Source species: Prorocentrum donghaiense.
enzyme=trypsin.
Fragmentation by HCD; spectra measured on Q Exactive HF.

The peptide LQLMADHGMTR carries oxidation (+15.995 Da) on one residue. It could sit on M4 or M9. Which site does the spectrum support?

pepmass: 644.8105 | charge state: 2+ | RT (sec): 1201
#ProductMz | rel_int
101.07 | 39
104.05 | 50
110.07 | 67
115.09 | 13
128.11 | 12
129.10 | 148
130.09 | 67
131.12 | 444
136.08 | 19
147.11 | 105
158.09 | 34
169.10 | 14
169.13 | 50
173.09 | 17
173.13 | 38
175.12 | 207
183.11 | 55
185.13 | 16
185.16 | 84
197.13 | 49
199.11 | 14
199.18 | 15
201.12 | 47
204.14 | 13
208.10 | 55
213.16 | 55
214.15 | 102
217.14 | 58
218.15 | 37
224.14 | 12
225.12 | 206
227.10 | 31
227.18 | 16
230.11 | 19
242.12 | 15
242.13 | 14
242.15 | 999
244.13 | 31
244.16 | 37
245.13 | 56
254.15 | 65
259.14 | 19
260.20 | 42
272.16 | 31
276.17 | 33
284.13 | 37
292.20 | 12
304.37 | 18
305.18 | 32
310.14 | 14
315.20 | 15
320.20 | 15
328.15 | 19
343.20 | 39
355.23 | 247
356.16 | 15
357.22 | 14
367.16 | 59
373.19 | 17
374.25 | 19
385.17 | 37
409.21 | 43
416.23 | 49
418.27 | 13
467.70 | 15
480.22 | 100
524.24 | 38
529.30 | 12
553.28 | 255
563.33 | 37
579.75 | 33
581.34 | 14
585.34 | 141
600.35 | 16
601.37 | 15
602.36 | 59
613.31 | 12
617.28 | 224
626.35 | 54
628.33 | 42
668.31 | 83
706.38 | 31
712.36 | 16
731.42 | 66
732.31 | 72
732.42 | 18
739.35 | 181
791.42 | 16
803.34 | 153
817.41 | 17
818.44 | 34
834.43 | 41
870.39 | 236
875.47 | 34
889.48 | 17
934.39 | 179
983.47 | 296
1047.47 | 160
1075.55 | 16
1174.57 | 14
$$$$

The site is M9, that is, LQLMADHGM(+15.99)TR. M9 fits y4 at 480.22, y5 at 617.28 and y7 at 803.34; the alternative, M4, fails to.

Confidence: near certain, 99%
Assignments: {"y1": 175.12, "y2": 276.17, "y4": 480.22, "y5": 617.28, "y6": 732.31, "y7": 803.34, "y8": 934.39, "y8^2+": 467.70, "y9": 1047.47, "y9^2+": 524.24, "b2": 242.15, "b3": 355.23, "y1-17": 158.09, "y2-17": 259.14, "y4-64": 416.23, "y5-64": 553.28, "y6-64": 668.31, "y7-64": 739.35, "y8-64": 870.39, "y9-64": 983.47, "y10-17^2+": 579.75, "b2-18": 224.14, "b2-17": 225.12, "a2": 214.15, "int LM-28": 217.14, "int LM": 245.13, "int QLM": 373.19, "immonium Q": 101.07, "immonium M": 104.05, "immonium H": 110.07}